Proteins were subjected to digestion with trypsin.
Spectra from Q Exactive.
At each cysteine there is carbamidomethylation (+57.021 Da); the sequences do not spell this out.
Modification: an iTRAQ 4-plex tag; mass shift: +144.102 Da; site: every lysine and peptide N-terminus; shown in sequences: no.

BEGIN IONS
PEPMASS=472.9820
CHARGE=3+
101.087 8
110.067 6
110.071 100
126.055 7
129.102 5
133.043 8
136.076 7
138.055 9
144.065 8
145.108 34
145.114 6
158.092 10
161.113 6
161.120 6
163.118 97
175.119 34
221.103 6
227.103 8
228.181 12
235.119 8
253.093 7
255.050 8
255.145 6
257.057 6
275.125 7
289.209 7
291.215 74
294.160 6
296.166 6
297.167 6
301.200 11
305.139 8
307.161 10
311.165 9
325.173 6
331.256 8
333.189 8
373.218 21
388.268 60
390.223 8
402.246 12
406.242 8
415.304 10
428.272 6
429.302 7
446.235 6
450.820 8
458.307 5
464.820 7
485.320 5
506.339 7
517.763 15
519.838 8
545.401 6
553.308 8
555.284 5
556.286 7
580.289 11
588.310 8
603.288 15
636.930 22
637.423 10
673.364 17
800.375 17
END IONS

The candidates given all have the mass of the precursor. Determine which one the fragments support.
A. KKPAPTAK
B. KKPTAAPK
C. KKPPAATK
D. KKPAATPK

D

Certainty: good
Peak identities:
  291.22 y_1
  388.27 y_2
  429.30 b_4²⁺
  464.82 b_5²⁺
  506.34 b_6-H2O²⁺
  145.11 cleaved tag